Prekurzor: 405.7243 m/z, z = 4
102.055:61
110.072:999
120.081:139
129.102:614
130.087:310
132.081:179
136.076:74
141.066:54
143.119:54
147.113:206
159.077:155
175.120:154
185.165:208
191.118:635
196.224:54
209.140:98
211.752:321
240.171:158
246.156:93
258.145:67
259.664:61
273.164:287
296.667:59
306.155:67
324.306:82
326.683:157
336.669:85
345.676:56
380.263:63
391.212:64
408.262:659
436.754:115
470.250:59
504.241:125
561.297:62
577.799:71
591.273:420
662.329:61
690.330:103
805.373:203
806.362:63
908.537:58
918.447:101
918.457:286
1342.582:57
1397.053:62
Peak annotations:
ion	m/z
y1	147.113
y7^2	408.262
b6	591.273
b8	805.373
y1-H2O	129.102
y1-NH3	130.087
immonium E	102.055
immonium F	120.081
Candidates:
  GFDAVTVDKIAERAK (confidence 60%)
  SLLRAAGVKEEDFGK (confidence 5%)

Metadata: Taxon: Bacillus subtilis subsp. subtilis str. 168. The sample: strain: 168. Proteins were subjected to digestion with trypsin. Instrument used: Q Exactive.